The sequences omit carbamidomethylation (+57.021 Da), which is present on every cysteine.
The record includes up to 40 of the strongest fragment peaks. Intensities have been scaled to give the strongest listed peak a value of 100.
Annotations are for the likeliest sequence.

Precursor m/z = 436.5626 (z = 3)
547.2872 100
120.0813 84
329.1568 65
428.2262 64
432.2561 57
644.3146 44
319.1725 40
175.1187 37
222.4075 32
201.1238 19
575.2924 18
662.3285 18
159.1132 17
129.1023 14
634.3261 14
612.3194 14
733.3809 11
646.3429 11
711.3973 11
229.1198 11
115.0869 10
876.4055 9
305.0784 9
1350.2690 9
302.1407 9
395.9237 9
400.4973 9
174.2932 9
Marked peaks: 120.0813 is imm. F | 175.1187 is y1 | 201.1238 is int IS | 229.1198 is int DI | 302.1407 is y3-17 | 319.1725 is y3 | 329.1568 is b3 | 428.2262 is b4 | 432.2561 is y4 | 547.2872 is y5 | 575.2924 is b5 | 634.3261 is a6 | 644.3146 is b6-18 | 646.3429 is y6 | 662.3285 is b6 | 733.3809 is y7 | 876.4055 is b8
Top hit: RGDVFSVDISGR - confident, 99%
Mods: none; Theoretical neutral mass: 1306.6630 Da; Error: +2.3 ppm; Bonds covered: 8 of 11; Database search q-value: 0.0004; Protein: Probable dipeptidyl-aminopeptidase B (SMACR_05958, A0A8S8ZUQ2); Protein positions: 419-430; Measured neutral mass: 1306.666 Da

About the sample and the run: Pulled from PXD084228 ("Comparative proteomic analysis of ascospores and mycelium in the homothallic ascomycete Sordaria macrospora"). organism=Sordaria macrospora. Sample conditions: genotype: wild type; medium: SWG medium. Digestion protease: trypsin. Spectra were recorded on Q Exactive HF using HCD fragmentation.